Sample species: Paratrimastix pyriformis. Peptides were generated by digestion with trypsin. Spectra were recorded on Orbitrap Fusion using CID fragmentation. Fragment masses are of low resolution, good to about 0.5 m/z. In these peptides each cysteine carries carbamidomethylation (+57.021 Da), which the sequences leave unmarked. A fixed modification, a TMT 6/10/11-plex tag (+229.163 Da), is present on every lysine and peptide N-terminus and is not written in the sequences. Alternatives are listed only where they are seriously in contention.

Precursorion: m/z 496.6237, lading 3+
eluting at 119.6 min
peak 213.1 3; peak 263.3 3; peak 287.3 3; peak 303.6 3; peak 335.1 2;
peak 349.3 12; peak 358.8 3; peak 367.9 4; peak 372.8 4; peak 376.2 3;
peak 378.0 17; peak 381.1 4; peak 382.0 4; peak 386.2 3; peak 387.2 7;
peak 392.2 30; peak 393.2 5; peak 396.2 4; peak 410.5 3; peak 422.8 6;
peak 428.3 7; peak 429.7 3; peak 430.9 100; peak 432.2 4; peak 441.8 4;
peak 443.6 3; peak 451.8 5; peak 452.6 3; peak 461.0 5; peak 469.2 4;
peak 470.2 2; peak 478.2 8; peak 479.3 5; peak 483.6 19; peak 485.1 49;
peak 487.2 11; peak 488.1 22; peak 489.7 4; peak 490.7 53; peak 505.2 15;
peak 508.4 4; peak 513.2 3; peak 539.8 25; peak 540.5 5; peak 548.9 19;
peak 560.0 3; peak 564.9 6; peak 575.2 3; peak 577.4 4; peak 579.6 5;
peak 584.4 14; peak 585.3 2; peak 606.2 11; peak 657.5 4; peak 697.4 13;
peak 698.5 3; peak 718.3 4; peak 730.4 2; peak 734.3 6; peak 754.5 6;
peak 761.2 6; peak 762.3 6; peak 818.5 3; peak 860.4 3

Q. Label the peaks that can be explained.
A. {"335.1": "y2", "349.3": "b5++", "378.0": "b6++", "392.2": "y3", "393.2": "y3 isotope", "396.2": "y7++", "487.2": "y4-H2O", "488.1": "y9++ or y4-NH3", "490.7": "parent-H2O+++", "505.2": "y4", "539.8": "b9-H2O++", "548.9": "b9++", "584.4": "b4", "585.3": "b4 isotope", "606.2": "y5", "697.4": "b5", "698.5": "b5 isotope", "734.3": "y6", "754.5": "b6"}

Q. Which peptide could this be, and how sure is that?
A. VLAALGQTLGCR (99%)

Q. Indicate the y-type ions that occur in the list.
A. y2, y3, y4, y5, y6 and y7.

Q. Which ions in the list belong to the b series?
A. b4, b5, b6 and b9.